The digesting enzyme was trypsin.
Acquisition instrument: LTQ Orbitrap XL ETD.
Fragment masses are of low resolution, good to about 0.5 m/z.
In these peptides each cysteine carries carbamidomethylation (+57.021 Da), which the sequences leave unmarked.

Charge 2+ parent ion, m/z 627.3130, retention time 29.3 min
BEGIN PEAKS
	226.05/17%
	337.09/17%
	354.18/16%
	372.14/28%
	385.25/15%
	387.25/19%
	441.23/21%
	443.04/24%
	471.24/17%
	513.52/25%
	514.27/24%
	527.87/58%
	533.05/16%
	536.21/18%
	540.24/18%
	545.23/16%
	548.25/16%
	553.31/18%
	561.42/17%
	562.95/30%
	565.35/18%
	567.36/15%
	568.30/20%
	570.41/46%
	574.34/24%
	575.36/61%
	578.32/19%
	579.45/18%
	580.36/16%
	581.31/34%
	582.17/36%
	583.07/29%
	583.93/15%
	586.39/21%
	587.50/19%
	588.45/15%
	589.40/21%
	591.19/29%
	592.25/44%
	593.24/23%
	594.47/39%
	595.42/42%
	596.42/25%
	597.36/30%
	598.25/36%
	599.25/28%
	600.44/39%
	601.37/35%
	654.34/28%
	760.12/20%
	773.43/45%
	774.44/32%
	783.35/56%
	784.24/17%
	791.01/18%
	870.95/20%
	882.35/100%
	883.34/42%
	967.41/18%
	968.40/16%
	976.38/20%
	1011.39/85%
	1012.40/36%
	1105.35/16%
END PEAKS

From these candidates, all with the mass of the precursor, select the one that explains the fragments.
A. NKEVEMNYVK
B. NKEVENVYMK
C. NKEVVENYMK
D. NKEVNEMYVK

Final answer: B, NKEVENVYMK. b and y ions with a match: 9 for A, 11 for B, 8 for C and 8 for D.

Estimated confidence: 0.99
Peak annotations: b2-NH3 (226.05); b3-H2O (354.18); b3 (372.14); y3 (441.23); b4 (471.24); y4 (540.24); y9²⁺ (570.41); y5 (654.34); y6 (783.35); y6+i (784.24); y7 (882.35); y7+i (883.34); b8 (976.38); y8 (1011.39); y8+i (1012.40)